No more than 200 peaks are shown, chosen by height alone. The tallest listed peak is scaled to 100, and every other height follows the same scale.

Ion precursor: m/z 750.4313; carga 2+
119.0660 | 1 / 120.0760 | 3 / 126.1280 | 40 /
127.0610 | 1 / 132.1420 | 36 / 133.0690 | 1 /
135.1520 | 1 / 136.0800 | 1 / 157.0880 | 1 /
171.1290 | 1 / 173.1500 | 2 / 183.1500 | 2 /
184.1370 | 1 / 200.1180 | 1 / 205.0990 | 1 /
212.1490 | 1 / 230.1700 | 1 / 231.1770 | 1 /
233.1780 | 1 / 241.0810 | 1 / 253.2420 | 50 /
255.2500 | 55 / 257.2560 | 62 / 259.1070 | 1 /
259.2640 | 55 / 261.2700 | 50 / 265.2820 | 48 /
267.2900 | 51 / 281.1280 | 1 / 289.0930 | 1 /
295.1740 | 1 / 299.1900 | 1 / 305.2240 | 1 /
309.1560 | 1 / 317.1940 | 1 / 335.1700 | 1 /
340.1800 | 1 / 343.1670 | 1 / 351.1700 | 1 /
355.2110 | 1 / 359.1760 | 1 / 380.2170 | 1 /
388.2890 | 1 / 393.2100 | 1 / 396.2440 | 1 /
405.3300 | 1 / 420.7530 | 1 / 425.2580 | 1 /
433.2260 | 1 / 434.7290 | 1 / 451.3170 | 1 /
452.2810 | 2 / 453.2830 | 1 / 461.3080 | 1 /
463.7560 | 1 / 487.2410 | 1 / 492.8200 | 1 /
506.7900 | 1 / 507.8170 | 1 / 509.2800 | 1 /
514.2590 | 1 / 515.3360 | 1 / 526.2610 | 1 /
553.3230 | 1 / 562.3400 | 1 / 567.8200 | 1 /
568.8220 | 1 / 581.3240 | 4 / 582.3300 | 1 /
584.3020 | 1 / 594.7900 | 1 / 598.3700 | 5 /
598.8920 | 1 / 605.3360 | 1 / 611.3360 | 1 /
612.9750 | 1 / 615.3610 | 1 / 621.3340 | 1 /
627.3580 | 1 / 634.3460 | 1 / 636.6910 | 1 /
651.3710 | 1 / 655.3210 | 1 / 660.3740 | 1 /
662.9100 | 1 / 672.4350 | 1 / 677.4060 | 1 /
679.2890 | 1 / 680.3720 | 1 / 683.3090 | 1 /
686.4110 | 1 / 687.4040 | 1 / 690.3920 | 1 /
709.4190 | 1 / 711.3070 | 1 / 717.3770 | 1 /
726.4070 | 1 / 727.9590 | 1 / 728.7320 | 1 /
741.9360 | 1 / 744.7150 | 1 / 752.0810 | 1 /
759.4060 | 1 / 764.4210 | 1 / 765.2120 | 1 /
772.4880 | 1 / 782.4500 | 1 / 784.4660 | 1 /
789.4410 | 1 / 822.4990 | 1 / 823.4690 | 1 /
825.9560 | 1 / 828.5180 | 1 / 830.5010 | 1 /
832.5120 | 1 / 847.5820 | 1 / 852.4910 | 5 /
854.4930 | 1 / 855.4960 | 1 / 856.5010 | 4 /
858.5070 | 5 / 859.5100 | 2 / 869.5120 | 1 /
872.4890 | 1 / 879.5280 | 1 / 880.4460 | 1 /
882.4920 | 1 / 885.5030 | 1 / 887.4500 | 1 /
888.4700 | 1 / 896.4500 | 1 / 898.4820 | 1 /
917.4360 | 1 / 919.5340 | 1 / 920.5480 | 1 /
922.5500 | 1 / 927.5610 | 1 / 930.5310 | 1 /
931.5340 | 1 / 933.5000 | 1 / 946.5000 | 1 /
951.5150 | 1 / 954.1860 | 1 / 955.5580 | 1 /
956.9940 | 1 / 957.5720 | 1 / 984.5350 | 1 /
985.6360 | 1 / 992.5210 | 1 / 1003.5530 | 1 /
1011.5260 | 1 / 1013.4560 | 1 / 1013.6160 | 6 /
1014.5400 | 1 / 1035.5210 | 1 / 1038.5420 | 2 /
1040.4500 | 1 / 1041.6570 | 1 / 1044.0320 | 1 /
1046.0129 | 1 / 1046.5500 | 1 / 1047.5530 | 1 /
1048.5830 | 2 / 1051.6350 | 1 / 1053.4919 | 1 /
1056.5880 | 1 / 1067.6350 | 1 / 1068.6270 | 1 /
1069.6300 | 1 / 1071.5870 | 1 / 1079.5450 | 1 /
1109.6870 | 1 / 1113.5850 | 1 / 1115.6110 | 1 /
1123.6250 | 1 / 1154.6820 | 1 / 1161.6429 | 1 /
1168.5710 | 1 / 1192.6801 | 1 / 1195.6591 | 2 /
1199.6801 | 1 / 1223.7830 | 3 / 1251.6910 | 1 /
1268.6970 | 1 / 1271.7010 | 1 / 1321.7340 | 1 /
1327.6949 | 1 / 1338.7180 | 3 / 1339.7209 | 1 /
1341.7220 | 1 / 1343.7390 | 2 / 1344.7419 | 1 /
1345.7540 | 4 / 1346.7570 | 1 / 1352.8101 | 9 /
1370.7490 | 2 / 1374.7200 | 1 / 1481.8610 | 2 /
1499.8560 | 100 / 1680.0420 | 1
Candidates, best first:
* [+304.2071]-FEK[+304.2071]PLEE - 0.70
* something unlisted - 0.30
Observed mass: 1498.848 Da
Matched peaks: [(487.2410, "y4"), (919.5340, "y5"), (1048.5830, "y6"), (452.2810, "b1"), (581.3240, "b2"), (1013.6160, "b3"), (1223.7830, "b5"), (1352.8101, "b6"), (553.3230, "a2"), (985.6360, "a3"), (1499.8560, "prec"), (126.1280, "tag reporter"), (132.1420, "tag reporter"), (135.1520, "tag reporter"), (453.2830, "b1 iso1"), (582.3300, "b2 iso1")]

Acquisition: This one is from Cricetulus griseus. Recorded for this sample: run type: fraction series; strain: CHO-K1 GS; material: cells; extract: tryptic peptides, high pH reversed-phase fraction; fraction: fraction 2. Proteolysis was carried out with trypsin. The peptides were measured on timsTOF Pro.